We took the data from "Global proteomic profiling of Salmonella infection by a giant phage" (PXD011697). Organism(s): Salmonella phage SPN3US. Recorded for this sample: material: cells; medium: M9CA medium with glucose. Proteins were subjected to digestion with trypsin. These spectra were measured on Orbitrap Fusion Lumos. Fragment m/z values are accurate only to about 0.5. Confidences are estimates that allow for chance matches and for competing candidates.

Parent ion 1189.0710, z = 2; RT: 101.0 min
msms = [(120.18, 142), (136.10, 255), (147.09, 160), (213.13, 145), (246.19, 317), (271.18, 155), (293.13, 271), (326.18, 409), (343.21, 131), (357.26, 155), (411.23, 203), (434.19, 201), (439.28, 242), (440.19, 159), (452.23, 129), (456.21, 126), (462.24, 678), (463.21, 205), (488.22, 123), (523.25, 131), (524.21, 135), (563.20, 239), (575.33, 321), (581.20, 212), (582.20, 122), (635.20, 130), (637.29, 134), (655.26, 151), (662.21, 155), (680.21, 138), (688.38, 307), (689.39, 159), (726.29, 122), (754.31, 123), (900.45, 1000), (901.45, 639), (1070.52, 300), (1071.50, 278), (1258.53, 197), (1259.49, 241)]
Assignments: [(120.18, "immonium F"), (136.10, "immonium Y"), (147.09, "y1"), (246.19, "y2"), (357.26, "y3-18"), (462.24, "y4"), (463.21, "y4 13C"), (523.25, "a6"), (575.33, "y5"), (662.21, "b7-18"), (680.21, "b7"), (688.38, "y6"), (689.39, "y6 13C"), (900.45, "y8"), (901.45, "y8 13C"), (1070.52, "y10"), (1258.53, "y12")]
Best candidate: VSGGSYEYFEGMGLPDLISEVK (prob. 0.90)
Chemical formula: C107H161N23O36S
Calculated mass: 2376.1195 Da
Matched intensity: 56%
Measured neutral mass: 2376.127 Da
Residues the ladder does not order: V1-E7, Y8-E10, G11-M12, G13-L14, P15-D16, S19-E20